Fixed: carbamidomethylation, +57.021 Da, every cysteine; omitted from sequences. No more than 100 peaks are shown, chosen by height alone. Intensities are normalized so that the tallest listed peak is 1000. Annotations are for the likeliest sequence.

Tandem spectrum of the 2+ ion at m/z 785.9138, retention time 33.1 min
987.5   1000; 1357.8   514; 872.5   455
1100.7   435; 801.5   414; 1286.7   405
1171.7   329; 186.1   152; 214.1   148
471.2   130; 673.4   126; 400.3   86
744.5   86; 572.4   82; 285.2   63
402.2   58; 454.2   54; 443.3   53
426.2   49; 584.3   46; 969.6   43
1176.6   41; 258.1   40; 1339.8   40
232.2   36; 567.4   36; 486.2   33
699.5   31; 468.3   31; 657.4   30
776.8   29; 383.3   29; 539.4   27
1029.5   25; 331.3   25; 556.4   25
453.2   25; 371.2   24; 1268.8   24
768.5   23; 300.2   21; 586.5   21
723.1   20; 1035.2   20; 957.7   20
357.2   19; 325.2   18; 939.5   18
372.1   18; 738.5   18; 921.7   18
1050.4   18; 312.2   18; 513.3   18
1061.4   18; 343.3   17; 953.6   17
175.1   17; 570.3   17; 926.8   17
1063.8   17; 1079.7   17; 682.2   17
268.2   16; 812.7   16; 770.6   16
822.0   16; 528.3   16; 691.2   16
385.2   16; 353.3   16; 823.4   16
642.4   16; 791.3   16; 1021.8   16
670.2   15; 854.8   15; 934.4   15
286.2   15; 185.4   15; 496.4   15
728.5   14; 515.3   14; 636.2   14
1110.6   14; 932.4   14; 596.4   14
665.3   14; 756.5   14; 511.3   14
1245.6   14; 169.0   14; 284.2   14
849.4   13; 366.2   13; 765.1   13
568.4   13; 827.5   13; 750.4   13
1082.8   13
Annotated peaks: y2 +GR (232.2), y3 +V (331.3), y4 +A (402.2), y6 +GL (572.4), y7 +T (673.4), y8 +A (744.5), y9 +G (801.5), y10 +A (872.5), y11 +D (987.5), y12 +I (1100.7), y13 +A (1171.7), y13^2 (586.5), y14 +D (1286.7), y15 +A (1357.8), b2 +NV (214.1), b3 +A (285.2), b4 +D (400.3), b5 +A (471.2), b6 +I (584.3), b7 +D (699.5), y11-18 (969.6), y14-18 (1268.8), b4-17 (383.3), b5-18 (453.2), b5-17 (454.2), b6-17 (567.4), a2 (186.1), a5 (443.3), a6 (556.4), b6-17+i (568.4)
Plausible peptides:
1. NVADAIDAGATGLAVGR, probability 0.99
Precursor error: +1.2 ppm | Backbone bonds with an ion: 13 of 16 | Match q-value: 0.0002

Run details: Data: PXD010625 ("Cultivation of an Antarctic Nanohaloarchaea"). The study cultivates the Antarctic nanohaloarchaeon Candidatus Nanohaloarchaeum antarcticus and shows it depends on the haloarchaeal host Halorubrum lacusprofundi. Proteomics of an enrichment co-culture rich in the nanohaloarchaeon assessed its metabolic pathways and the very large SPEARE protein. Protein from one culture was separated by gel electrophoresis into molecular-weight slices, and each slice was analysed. The sample: run type: fraction series; organism: Candidatus Nanohaloarchaeum antarcticus with Halorubrum lacusprofundi (enrichment co-culture); material: cells (whole cell protein extract); extract: SDS-PAGE gel slice, in-gel trypsin digest; fraction: gel slice below 52 kDa. Digestion was done with trypsin. Acquisition instrument: Orbitrap Fusion Lumos. MS2 resolution: low (0.5 m/z tolerance).